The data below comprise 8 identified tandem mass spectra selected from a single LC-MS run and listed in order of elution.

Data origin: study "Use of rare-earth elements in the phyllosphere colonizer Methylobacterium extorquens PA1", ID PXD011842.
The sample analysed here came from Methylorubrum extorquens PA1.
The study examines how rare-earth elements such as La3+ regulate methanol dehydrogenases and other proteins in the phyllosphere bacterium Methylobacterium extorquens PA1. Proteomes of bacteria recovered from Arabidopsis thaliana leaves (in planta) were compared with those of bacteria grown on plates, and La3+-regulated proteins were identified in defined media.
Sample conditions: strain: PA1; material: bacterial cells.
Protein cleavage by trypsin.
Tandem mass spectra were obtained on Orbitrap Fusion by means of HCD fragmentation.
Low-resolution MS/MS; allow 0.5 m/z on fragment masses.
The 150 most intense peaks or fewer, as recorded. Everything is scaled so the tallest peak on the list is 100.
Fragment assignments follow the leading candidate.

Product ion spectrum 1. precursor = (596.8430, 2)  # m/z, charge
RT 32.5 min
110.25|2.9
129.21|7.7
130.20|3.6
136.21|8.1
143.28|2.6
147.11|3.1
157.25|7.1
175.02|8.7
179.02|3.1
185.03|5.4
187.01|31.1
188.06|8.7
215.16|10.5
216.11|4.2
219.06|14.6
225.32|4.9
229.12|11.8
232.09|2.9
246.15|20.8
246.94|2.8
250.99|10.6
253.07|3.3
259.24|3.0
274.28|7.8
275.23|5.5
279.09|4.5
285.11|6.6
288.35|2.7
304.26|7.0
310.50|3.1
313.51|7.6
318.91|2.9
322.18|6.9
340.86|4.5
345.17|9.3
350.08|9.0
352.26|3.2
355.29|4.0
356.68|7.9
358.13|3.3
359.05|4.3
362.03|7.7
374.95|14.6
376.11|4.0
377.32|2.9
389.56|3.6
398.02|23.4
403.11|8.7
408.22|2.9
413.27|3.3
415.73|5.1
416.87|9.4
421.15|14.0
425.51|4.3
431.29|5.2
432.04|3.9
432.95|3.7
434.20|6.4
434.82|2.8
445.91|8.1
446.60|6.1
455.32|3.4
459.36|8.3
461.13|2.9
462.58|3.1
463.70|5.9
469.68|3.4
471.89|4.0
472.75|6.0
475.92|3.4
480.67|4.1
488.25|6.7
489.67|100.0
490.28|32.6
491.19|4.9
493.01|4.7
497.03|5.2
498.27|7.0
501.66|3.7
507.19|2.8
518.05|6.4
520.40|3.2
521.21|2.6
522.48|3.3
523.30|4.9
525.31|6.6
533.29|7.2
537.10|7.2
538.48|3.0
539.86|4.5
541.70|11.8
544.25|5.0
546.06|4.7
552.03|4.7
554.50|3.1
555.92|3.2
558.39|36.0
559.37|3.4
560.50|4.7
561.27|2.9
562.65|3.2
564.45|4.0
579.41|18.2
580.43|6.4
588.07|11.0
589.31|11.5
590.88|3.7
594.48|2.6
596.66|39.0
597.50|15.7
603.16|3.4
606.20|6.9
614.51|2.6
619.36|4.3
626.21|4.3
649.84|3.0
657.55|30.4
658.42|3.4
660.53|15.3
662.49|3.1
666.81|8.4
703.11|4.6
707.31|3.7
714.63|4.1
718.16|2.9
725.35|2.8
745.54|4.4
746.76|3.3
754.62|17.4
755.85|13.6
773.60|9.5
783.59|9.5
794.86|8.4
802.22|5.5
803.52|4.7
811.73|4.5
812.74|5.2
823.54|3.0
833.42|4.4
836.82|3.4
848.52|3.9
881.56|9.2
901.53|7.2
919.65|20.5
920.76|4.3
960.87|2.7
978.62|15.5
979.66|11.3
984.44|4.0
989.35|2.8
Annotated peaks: 489.67 y10²⁺, 558.39 y6, 187.01 a2, 657.55 y7, 398.02 y8²⁺, 978.62 y10, 979.66 y10 M+1, 588.07 precursor-H2O²⁺, 215.16 b2, 773.60 b8-H2O, 345.17 y3, 881.56 y9, 175.02 y1, 459.36 y5, 848.52 b9, 658.42 y7 M+1, 559.37 y6 M+1, 232.09 y2
First choice: TLPSHVVGGIGR, 0.99
Matched intensity: 28%
Order taken from the database: T1-L2

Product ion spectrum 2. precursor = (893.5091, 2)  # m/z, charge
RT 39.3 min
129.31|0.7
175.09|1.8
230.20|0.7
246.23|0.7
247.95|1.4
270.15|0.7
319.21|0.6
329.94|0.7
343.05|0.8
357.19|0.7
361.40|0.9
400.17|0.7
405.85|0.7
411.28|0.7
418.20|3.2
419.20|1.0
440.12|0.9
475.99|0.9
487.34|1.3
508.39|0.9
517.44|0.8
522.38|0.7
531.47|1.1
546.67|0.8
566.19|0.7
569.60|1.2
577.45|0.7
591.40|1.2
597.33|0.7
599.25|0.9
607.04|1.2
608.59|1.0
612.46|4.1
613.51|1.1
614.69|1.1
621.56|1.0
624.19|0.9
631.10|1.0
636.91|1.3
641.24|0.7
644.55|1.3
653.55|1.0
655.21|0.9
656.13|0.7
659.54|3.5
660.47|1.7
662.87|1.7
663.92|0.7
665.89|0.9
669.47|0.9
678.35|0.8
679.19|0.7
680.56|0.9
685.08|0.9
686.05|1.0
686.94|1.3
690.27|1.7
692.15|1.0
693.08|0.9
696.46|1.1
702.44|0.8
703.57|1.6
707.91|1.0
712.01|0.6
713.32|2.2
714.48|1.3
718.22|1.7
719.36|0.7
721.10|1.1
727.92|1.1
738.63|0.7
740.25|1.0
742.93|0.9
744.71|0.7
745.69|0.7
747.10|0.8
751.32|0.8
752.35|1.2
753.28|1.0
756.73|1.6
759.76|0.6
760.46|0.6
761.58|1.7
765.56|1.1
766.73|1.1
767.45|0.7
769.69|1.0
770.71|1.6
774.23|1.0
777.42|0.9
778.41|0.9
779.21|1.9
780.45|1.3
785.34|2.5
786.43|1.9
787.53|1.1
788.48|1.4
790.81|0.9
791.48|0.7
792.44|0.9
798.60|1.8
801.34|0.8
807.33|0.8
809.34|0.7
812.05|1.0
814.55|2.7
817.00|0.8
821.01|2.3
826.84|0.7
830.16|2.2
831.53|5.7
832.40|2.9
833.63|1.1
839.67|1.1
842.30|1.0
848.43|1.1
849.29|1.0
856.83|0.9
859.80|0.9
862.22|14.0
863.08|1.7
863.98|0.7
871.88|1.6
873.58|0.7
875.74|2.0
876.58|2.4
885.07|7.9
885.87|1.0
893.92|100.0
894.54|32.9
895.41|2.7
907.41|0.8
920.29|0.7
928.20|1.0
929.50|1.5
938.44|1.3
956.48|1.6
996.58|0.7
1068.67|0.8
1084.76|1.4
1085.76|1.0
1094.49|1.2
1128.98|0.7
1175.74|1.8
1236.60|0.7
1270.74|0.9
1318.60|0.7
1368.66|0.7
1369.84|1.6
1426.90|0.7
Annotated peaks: 831.53 y9, 612.46 b5, 418.20 y4, 832.40 y9 M+1, 1084.76 b9, 938.44 b8-NH3, 613.51 b5 M+1, 419.20 y4 M+1, 1085.76 b9 M+1, 361.40 y3, 702.44 y8, 517.44 y5, 1368.66 b13, 270.15 b2, 230.20 y2-H2O
First choice: LRKVDETLEGGAVGLTK, 0.90
Matched intensity: 8%
Protein: Small ribosomal subunit protein uS2 (rpsB, A9W4G3)
Species: Methylorubrum extorquens
Order taken from the database: L1-R2, K3-D5, E6-L8, G10-A12, L15-K17

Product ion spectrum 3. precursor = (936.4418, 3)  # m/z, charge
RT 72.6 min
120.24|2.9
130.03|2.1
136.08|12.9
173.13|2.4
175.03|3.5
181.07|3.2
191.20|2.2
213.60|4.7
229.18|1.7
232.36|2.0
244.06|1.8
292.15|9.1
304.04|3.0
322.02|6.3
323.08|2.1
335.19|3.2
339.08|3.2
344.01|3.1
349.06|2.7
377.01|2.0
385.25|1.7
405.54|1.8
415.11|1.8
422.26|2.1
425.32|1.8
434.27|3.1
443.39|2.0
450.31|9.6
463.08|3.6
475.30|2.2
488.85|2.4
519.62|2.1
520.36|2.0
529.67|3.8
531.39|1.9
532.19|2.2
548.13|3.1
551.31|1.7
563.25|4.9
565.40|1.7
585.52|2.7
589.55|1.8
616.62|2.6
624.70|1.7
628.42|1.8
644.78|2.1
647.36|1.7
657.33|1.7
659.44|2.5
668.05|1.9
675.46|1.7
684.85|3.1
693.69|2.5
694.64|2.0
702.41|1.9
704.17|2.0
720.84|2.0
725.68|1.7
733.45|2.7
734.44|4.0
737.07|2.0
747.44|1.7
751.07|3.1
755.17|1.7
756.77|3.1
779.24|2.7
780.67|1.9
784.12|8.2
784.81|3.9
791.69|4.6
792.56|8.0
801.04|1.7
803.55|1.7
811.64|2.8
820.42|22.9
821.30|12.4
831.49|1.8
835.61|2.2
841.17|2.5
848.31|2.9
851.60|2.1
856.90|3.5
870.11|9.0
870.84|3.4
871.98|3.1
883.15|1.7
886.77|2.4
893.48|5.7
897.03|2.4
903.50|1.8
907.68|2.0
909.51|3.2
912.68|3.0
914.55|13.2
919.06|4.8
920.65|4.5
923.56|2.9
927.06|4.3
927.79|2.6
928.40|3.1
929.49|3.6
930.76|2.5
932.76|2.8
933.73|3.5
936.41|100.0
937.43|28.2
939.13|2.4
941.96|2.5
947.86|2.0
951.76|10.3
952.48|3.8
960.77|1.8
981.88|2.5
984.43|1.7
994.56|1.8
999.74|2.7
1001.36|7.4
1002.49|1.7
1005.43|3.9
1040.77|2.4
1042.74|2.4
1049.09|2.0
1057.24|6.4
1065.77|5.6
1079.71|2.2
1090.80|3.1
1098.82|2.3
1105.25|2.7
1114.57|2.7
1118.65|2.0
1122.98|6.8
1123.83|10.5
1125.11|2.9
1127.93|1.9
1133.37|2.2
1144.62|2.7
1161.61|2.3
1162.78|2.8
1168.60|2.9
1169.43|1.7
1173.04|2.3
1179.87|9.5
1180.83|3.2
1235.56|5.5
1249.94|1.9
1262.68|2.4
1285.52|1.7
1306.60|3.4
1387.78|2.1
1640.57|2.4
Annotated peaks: 820.42 y15²⁺, 136.08 Y immonium, 951.76 y17²⁺, 450.31 b4, 1179.87 y21²⁺, 870.11 y16²⁺, 1001.36 y18²⁺, 1122.98 y20²⁺, 322.02 b3, 563.25 b5, 335.19 y3, 434.27 y4, 304.04 b3-H2O, 1168.60 b10, 1144.62 y10, 693.69 y12²⁺, 532.19 y5-NH3, 130.03 y1-NH3, 1169.43 b10 M+1
First choice: TGYQIDEVYVGPVNQSHWGQDVMGK, 0.99
Matched intensity: 19%
Order taken from the database: T1-Y3, D6-E7, G11-V13, N14-Q15, S16-D21, M23-K25

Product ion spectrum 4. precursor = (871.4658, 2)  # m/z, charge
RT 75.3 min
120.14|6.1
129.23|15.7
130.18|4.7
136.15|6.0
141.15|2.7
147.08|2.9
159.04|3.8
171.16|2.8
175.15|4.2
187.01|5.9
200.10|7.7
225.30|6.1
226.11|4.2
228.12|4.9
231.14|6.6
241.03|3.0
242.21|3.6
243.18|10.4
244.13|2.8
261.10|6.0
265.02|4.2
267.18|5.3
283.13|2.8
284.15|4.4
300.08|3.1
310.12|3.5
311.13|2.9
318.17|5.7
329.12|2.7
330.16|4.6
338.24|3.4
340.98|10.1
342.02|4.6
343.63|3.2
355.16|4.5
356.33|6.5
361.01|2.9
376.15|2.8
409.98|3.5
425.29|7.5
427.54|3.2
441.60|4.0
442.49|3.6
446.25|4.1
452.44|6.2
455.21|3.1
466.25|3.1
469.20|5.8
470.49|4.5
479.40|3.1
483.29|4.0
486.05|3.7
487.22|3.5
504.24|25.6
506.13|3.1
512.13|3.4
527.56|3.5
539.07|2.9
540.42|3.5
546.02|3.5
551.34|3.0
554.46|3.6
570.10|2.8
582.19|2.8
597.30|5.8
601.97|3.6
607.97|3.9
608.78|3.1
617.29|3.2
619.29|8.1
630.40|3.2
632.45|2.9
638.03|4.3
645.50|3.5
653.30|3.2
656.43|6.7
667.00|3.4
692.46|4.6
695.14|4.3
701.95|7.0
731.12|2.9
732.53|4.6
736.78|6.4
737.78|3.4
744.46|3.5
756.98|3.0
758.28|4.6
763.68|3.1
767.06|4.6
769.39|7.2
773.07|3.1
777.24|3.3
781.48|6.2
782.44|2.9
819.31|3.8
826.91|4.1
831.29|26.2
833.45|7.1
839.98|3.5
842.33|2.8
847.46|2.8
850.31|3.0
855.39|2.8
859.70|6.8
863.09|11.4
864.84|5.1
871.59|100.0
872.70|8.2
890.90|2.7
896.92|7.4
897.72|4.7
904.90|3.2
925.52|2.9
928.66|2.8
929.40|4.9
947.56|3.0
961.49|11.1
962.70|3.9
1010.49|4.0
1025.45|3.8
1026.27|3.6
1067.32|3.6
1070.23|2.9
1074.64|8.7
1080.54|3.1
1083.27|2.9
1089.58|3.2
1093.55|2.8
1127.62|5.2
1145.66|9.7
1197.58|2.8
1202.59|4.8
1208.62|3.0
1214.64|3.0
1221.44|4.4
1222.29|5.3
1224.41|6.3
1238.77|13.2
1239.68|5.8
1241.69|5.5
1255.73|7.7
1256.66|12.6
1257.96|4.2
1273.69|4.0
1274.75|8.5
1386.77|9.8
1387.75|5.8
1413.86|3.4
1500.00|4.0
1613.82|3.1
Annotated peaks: 504.24 y4, 129.23 y1-H2O, 1238.77 b11, 1256.66 y11-NH3, 961.49 y8, 243.18 b2, 1386.77 y12, 1145.66 y10, 1074.64 y9, 619.29 y5, 356.33 b3, 452.44 b4-NH3, 781.48 b7, 261.10 y2, 1239.68 b11 M+1, 1387.75 y12 M+1, 318.17 y3, 1127.62 y10-H2O, 1273.69 y11, 338.24 b3-H2O, 1613.82 y14, 782.44 b7 M+1, 147.08 y1, 847.46 y7
First choice: KNIIQALNDLDWGNK, 0.99
Matched intensity: 23%
Protein: CoA ester lyase (mclA, P71503)
Species: Methylorubrum extorquens
Order taken from the database: D9-L10

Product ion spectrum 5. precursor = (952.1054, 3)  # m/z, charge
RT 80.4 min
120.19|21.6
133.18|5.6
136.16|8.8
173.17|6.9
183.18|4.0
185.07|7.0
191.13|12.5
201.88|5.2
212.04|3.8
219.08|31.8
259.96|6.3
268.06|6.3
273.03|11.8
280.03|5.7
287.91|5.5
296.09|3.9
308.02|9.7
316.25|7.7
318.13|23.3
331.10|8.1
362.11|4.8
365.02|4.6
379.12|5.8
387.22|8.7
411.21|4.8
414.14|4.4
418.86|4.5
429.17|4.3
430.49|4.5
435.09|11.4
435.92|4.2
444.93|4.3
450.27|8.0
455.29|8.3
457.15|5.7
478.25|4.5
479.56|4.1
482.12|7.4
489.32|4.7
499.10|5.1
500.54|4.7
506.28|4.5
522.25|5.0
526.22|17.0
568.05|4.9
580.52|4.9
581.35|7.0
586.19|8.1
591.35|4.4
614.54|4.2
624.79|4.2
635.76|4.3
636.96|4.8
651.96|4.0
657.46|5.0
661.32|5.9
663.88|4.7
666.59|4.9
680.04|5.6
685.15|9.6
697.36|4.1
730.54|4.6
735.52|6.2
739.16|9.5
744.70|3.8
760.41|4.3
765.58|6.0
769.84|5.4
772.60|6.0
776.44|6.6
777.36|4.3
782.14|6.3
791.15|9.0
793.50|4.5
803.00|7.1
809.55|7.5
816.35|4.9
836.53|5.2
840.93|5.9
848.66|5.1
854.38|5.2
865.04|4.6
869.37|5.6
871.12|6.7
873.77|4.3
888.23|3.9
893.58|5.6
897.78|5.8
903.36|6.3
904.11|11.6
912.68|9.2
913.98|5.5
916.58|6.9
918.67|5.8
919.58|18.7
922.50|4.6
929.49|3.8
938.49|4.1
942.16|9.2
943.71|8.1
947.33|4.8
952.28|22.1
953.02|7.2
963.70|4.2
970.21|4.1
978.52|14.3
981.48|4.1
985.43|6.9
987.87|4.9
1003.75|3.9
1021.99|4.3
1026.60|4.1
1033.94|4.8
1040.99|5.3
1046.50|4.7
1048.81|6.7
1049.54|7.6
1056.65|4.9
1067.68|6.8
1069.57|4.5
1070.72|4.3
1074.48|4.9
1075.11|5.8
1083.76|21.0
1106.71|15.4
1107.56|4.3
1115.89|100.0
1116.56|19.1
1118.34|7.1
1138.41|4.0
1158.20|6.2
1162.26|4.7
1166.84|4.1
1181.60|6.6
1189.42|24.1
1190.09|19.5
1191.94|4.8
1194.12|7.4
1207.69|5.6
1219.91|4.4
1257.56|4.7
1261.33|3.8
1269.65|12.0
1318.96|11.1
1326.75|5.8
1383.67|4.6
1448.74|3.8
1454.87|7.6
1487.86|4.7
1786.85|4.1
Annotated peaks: 1115.89 y21²⁺, 219.08 b2, 1189.42 y22²⁺, 318.13 b3, 120.19 F immonium, 1083.76 y9, 1106.71 y21-H2O²⁺, 191.13 a2, 1269.65 y11, 1318.96 y24²⁺, 943.71 b18²⁺, 586.19 y10²⁺, 450.27 a4, 1326.75 y12, 1383.67 y13, 478.25 b4, 981.48 y18²⁺
First choice: FAVC(cam)FPNGC(cam)FAEAGGVSNELM(ox)TGFKK, 0.99
Matched intensity: 28%
Protein: Invasion-associated locus B family protein (BK022_24090, A0A1S1P127)
Species: Methylorubrum extorquens
Order taken from the database: F1-A2, P6-G8, C9-A13, E19-K26

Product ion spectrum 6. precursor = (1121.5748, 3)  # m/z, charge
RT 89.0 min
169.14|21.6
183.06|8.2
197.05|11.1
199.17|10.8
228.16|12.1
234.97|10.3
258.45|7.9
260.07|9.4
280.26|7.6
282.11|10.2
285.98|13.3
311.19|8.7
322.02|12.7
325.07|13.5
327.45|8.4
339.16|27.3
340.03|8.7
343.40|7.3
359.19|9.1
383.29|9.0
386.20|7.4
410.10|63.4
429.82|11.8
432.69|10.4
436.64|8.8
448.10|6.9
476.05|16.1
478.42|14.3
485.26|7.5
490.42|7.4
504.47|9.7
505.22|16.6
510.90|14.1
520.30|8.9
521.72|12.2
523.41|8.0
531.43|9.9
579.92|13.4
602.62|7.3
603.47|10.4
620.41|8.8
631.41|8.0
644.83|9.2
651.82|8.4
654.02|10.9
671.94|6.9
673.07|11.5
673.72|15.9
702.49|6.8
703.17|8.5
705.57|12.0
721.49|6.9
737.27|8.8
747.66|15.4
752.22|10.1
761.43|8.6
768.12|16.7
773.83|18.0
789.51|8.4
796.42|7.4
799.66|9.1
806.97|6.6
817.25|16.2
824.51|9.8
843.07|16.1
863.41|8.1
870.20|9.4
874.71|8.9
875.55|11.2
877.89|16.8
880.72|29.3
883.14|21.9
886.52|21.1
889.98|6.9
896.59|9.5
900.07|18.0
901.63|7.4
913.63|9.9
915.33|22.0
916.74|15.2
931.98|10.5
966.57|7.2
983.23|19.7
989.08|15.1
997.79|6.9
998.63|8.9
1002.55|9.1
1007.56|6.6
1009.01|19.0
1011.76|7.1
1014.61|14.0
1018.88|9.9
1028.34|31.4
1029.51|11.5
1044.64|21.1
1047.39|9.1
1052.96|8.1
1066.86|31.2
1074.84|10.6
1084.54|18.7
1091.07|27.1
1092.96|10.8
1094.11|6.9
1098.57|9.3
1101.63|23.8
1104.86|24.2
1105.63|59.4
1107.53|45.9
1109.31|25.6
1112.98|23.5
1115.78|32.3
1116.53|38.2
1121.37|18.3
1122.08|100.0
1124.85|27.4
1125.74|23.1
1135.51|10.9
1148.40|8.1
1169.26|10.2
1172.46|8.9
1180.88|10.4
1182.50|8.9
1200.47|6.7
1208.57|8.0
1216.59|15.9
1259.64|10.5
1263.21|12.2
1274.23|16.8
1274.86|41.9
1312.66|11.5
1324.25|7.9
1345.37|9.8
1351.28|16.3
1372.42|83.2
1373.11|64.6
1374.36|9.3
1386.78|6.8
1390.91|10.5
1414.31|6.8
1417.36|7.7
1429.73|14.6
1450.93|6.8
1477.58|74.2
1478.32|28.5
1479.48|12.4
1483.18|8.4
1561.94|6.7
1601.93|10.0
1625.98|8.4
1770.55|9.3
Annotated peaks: 1372.42 y26²⁺, 1477.58 y28²⁺, 410.10 b4, 1028.34 y29³⁺, 1124.85 y22²⁺, 169.14 b2, 1009.01 y19²⁺, 1274.23 y24²⁺, 1259.64 b12, 282.11 b3, 504.47 y5, 1002.55 b9 or b20²⁺, 620.41 b6, 761.43 y7, 1561.94 y14
First choice: APLQPIPVWIGSSPTEGAMALAREEQEAQASK, 0.90
Matched intensity: 17%
Order taken from the database: A1-P2, P5-I6, P7-V8, W9-I10, G11-S12, P14-A18, M19-E25, Q26-E27, A28-K32

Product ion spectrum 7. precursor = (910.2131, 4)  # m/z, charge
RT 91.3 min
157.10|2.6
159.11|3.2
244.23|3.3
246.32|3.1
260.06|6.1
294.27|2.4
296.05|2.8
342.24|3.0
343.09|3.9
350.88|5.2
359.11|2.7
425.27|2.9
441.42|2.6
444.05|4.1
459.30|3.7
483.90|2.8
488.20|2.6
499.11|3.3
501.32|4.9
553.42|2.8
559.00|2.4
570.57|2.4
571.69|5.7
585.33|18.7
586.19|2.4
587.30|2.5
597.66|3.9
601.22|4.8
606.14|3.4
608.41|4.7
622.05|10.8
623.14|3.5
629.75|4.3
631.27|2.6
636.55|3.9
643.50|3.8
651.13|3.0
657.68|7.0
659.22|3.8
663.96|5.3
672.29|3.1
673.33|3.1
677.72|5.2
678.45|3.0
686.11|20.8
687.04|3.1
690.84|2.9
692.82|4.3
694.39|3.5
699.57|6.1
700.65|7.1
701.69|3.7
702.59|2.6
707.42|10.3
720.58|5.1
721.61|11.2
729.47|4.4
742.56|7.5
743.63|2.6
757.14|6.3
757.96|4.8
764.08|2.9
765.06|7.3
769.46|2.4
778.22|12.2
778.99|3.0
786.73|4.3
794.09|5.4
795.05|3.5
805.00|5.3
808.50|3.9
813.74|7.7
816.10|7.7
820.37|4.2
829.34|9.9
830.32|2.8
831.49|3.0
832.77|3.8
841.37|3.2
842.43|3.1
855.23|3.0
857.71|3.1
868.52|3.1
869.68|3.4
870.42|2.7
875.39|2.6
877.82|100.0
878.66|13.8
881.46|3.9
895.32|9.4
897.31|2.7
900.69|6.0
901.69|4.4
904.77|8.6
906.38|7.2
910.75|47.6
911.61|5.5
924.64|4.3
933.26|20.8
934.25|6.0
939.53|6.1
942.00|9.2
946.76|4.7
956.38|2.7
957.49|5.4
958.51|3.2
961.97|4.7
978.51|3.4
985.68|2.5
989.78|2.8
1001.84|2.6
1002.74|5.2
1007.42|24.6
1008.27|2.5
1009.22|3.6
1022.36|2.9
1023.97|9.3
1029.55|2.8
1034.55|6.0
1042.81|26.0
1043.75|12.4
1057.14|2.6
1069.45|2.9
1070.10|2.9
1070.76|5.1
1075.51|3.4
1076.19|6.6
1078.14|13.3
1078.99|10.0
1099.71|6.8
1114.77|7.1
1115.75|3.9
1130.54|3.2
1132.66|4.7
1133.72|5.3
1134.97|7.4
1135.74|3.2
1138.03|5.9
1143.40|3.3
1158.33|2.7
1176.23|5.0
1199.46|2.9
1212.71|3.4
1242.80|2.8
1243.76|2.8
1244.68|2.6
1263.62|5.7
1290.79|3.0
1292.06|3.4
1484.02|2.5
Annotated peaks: 877.82 y16²⁺, 1042.81 y19²⁺, 1007.42 y18²⁺, 686.11 b11²⁺, 585.33 y16³⁺, 1078.14 y20²⁺, 778.22 b13²⁺, 622.05 b10²⁺ or y11²⁺, 829.34 y15²⁺, 1023.97 y26³⁺, 942.00 y17²⁺ or b25³⁺, 1114.77 y10, 1115.75 y10 M+1, 343.09 b3, 459.30 y4, 159.11 W immonium, 587.30 y5
First choice: LNDAGVWHYWQIAAMQPEDVAKLDADLKLNGR, 0.99
Matched intensity: 30%
Protein: Small ribosomal subunit protein uS2 (rpsB, A9W4G3)
Species: Methylorubrum extorquens
Order taken from the database: L1-D3, A4-V6, W7-Q11, M15-Q16, E18-K22, L23-L27, L29-R32

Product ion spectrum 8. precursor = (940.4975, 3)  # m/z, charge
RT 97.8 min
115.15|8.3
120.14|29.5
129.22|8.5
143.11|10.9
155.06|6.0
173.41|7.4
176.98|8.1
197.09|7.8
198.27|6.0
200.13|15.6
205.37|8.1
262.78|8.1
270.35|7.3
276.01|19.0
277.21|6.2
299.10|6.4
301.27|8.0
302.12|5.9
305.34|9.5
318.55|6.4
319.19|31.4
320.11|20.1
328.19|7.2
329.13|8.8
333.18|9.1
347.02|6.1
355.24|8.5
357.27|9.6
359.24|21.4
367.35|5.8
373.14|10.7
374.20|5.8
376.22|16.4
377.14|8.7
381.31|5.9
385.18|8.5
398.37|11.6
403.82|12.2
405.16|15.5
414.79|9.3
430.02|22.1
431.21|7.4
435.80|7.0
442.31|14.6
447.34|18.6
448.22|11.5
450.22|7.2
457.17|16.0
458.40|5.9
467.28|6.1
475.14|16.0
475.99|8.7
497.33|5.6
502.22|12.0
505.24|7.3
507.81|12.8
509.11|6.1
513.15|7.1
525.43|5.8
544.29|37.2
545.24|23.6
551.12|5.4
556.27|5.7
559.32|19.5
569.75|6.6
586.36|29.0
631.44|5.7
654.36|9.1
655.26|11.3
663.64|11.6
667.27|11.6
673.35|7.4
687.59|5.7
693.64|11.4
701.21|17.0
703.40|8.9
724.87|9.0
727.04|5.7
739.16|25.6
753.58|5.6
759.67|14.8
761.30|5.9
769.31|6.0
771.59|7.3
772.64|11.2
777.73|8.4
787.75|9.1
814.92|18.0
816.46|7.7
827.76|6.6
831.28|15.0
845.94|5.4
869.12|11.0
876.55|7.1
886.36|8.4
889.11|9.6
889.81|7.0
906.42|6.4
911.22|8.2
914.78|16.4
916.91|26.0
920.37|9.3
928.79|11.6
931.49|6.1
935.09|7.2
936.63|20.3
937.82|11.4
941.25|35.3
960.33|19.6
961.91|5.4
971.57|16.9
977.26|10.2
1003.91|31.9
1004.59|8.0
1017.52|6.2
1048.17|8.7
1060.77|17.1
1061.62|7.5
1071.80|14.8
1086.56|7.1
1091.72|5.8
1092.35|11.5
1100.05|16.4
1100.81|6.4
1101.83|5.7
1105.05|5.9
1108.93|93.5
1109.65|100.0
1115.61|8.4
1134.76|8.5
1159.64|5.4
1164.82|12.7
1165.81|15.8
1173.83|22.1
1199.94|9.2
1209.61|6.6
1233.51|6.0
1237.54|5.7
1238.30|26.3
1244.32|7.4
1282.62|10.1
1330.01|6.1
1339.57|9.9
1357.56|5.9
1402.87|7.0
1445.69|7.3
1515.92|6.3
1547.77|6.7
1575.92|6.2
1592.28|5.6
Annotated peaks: 1108.93 y21²⁺, 544.29 y5, 1003.91 y19²⁺, 319.19 a4, 120.14 F immonium, 916.91 y17²⁺ or y27³⁺, 739.16 b16²⁺, 359.24 y3-NH3, 447.34 y4, 971.57 y9, 376.22 y3, 457.17 b6-H2O, 475.14 b6, 200.13 b3, 831.28 y15²⁺, 655.26 y6-NH3, 143.11 b2, 1339.57 y26²⁺, 329.13 b4-H2O, 115.15 a2, 771.59 y7, 347.02 b4, 1159.64 b13
First choice: AAGFGAEPLSSGNFIGSWVSLVQPATKK, 0.99
Matched intensity: 26%
Order taken from the database: G5-A6, P8-L9, S10-N13, F14-G16, S17-V19, S20-L21, V22-Q23, T26-K28